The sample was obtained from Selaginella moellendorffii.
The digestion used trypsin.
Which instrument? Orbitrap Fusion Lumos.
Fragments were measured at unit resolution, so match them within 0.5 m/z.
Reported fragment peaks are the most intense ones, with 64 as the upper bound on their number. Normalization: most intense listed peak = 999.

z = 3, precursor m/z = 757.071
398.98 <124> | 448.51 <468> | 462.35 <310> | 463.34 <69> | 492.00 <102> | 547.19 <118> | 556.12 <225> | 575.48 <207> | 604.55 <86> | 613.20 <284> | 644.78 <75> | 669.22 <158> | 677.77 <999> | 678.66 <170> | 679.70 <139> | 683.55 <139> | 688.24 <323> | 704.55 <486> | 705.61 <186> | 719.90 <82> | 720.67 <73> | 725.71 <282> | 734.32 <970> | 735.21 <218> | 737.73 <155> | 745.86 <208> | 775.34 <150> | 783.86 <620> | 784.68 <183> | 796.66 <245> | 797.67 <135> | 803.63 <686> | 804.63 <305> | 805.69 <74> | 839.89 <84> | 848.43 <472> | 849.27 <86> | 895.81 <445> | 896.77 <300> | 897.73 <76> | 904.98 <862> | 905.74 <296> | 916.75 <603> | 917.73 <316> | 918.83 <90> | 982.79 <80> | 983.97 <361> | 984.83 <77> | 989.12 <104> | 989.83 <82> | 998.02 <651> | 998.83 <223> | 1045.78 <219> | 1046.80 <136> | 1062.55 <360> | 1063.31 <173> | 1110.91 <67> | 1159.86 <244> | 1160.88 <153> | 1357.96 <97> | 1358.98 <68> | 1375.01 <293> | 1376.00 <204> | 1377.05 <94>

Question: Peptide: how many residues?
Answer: Its length is 19 residues.

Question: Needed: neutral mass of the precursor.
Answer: Evaluating 3 × (m/z − 1.00728) gives 2268.191 Da.

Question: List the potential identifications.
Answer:
1. FRPPANIVSQNEIVELWEK (confidence 99%)

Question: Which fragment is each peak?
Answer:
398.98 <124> b7(2+) | 448.51 <468> b8(2+) | 462.35 <310> y3 | 463.34 <69> y3+i | 492.00 <102> b9(2+) | 547.19 <118> b10-H2O(2+) | 556.12 <225> b10(2+) | 575.48 <207> y4 | 604.55 <86> none | 613.20 <284> b11(2+) | 644.78 <75> y10(2+) | 669.22 <158> none | 677.77 <999> b12(2+) | 678.66 <170> none | 679.70 <139> none | 683.55 <139> b6 | 688.24 <323> y11(2+) | 704.55 <486> y5 | 705.61 <186> y5+i | 719.90 <82> none | 720.67 <73> none | 725.71 <282> none | 734.32 <970> b13(2+) | 735.21 <218> none | 737.73 <155> y12(2+) | 745.86 <208> none | 775.34 <150> none | 783.86 <620> b14(2+) | 784.68 <183> none | 796.66 <245> b7 | 797.67 <135> b7+i | 803.63 <686> y6 | 804.63 <305> y6+i | 805.69 <74> none | 839.89 <84> none | 848.43 <472> b15(2+) | 849.27 <86> none | 895.81 <445> b8 | 896.77 <300> b8+i | 897.73 <76> none | 904.98 <862> b16(2+) | 905.74 <296> none | 916.75 <603> y7 | 917.73 <316> y7+i | 918.83 <90> none | 982.79 <80> b9 | 983.97 <361> y17(2+) | 984.83 <77> none | 989.12 <104> none | 989.83 <82> none | 998.02 <651> b17(2+) | 998.83 <223> none | 1045.78 <219> y8 | 1046.80 <136> y8+i | 1062.55 <360> b18(2+) | 1063.31 <173> none | 1110.91 <67> b10 | 1159.86 <244> y9 | 1160.88 <153> y9+i | 1357.96 <97> none | 1358.98 <68> none | 1375.01 <293> y11 | 1376.00 <204> y11+i | 1377.05 <94> none

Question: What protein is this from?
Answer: NmrA-like domain-containing protein (SELMODRAFT_269122, D8SSR4), residues 213 to 231; it is shared, with other genes numbering 1.